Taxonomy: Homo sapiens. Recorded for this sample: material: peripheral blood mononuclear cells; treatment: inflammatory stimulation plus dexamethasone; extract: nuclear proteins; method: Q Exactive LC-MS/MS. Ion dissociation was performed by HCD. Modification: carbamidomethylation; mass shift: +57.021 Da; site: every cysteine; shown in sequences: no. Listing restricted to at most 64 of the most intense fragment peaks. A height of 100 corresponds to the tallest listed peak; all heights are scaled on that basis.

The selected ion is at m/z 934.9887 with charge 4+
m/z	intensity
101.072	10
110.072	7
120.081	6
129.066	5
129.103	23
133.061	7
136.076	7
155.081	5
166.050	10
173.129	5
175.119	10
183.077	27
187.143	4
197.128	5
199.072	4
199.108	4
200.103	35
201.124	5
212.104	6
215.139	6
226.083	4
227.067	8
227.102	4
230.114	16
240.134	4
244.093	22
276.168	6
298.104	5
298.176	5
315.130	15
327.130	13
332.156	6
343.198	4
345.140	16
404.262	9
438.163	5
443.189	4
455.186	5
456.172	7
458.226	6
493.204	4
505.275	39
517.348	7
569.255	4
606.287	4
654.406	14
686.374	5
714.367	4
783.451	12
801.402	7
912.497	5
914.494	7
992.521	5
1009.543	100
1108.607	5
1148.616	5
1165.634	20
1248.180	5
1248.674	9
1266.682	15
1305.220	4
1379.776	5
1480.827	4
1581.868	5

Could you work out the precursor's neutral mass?
That works out to 3735.926 Da: (m/z − 1.00728) × 4.

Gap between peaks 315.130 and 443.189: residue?
With a residue mass of 128.059, glutamine (Q) matches the gap of 128.059.

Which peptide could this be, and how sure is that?
AQDQTQDTQLITVDEKLDITTLTGVPEEHIKTR (prob. 0.99)

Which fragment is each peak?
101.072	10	imm. Q
110.072	7	imm. H
120.081	6	?
129.066	5	?
129.103	23	?
133.061	7	?
136.076	7	?
155.081	5	?
166.050	10	?
173.129	5	internal-TV-CO
175.119	10	y1
183.077	27	b2-NH3
187.143	4	internal-IT-CO
197.128	5	internal-VP
199.072	4	?
199.108	4	internal-PE-CO
200.103	35	b2
201.124	5	internal-TV
212.104	6	internal-QT-H2O
215.139	6	internal-IT
226.083	4	?
227.067	8	?
227.102	4	internal-PE
230.114	16	internal-QT
240.134	4	?
244.093	22	internal-QD
276.168	6	y2
298.104	5	b3-NH3
298.176	5	?
315.130	15	b3
327.130	13	internal-DQT-H2O
332.156	6	?
343.198	4	internal-TQL
345.140	16	internal-DQT
404.262	9	y3
438.163	5	?
443.189	4	b4
455.186	5	?
456.172	7	?
458.226	6	internal-DTQL
493.204	4	internal-PEEH
505.275	39	y8^2
517.348	7	y4
569.255	4	?
606.287	4	internal-PEEHI
654.406	14	y5
686.374	5	?
714.367	4	?
783.451	12	y6
801.402	7	?
912.497	5	y7
914.494	7	?
992.521	5	y8-NH3
1009.543	100	y8
1108.607	5	y9
1148.616	5	y10-NH3
1165.634	20	y10
1248.180	5	y22^2
1248.674	9	y11-H2O
1266.682	15	y11
1305.220	4	?
1379.776	5	y12
1480.827	4	y13
1581.868	5	y14